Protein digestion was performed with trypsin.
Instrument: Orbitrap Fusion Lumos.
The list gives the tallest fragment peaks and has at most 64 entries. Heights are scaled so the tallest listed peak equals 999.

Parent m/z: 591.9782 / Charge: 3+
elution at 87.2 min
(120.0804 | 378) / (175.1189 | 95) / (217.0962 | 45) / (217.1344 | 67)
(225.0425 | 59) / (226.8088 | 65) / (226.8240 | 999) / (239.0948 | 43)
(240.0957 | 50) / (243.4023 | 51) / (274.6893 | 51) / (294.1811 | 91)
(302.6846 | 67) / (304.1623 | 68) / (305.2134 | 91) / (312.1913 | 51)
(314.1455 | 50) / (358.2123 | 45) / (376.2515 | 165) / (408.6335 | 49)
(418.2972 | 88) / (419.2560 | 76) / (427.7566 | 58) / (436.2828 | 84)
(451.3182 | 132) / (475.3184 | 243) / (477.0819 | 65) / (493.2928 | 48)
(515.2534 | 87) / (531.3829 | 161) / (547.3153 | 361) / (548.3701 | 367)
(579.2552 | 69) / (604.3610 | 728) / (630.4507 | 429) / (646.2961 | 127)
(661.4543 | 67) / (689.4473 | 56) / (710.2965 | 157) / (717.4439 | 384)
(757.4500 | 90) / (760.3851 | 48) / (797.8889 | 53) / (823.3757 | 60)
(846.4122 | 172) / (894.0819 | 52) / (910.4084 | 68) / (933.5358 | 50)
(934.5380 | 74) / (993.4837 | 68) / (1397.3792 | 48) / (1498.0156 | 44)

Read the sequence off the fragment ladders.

For the precursor at m/z 591.9782 in charge state 3+, the neutral mass is 1772.913 Da.

Beginning at water plus a proton (19.018), read the y ions from the C-terminus:
y1 175.1189: +156.1011 = R
y2 304.1623: +129.0434 = E
y4 579.2552: +275.0929 = perhaps M(+15.99) + Q (order unknown)
y5 710.2965: +131.0413 = M
y6 823.3757: +113.0792 = L/I
y7 910.4084: +87.0327 = S
The last y ion falls 863.51 short of MH+, which corresponds to an unread stretch

From the N-terminus, the b series, with one proton (1.007) as its origin:
b1 376.2515: +375.2442 = A with the terminal +304.21
b2 475.3184: +99.0669 = V
b3 604.3610: +129.0426 = E
b4 717.4439: +113.0829 = L/I

b 717.4439 plus y 910.4084 differs from the neutral mass plus two protons by 147.08 = F

From these steps alone: [TMTpro]-AVELFSLM(275.0929 Da)ER. L stands for leucine or isoleucine, which have the same mass.

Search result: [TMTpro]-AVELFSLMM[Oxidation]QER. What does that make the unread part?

M[Oxidation]Q weighs 275.094, for the gap of 275.0929.
Its calculated mass is 1772.913 Da, and the precursor gives 1772.913.

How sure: 95%
Assigned peaks:
| m/z | ion |
|---|---|
| 175.1189 | y1 |
| 304.1623 | y2 |
| 579.2552 | y4 |
| 710.2965 | y5 |
| 823.3757 | y6 |
| 910.4084 | y7 |
| 376.2515 | b1 |
| 475.3184 | b2 |
| 604.3610 | b3 |
| 717.4439 | b4 |
| 515.2534 | y4-CH4SO |
| 646.2961 | y5-CH4SO |
| 846.4122 | y7-CH4SO |
| 993.4837 | y8-CH4SO |
| 933.5358 | b6-H2O |
| 689.4473 | a4 |
| 120.0804 | imm F |
| 305.2134 | intact tag |